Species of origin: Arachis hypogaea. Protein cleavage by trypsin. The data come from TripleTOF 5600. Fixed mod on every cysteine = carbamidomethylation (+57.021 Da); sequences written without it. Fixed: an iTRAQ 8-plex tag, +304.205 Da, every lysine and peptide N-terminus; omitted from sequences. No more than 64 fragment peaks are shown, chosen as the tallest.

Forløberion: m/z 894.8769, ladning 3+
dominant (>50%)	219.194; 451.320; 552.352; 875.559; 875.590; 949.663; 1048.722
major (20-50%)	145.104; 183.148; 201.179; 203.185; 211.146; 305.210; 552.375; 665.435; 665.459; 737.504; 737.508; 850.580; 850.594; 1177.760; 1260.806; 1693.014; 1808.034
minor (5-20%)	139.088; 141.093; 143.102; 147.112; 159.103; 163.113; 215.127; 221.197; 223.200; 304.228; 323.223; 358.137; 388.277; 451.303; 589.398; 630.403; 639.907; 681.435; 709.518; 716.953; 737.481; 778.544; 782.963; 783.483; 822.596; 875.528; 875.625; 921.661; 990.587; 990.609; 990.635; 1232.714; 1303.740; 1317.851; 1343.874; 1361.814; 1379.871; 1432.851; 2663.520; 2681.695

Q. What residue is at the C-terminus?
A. Lysine, i.e. K.

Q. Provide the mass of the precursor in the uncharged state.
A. 2681.609 Da, which is the difference m/z − 1.00728 multiplied by 3.

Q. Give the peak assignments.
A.
mz,ion
451.320,y1 +K
552.375,y2 +T
665.459,y3 +I
778.544,y4 +L
875.590,y5 +P
990.609,y6 +D
1232.714,y8 +NQ
1303.740,y9 +A
737.508,b1 +K
850.594,b2 +L
949.663,b3 +V
1048.722,b4 +V
1177.760,b5 +E
589.398,b5++
639.907,b6++ +T
1379.871,b7 +T
1693.014,b10 +ANQ
1808.034,b11 +D
1260.806,b6-H2O
681.435,b7-H2O++
716.953,b8-H2O++
709.518,a1
822.596,a2
921.661,a3
183.148,int. PL-CO
211.146,int. PL
358.137,int. NQD
305.210,intact tag

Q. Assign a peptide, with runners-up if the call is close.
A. KLVVETTANQDPLITK
How sure: almost certain
Alternatives: none found

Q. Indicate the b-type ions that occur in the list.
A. b1, b2, b3, b4, b5, b6, b7, b10 and b11.

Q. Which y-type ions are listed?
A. y1, y2, y3, y4, y5, y6, y8 and y9.

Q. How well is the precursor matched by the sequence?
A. The m/z should be 894.8771 in theory, so the error is -0.3 ppm.

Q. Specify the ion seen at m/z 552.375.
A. What appears at m/z 552.375 is y2, namely the last 2 residues (TK), charge 1+.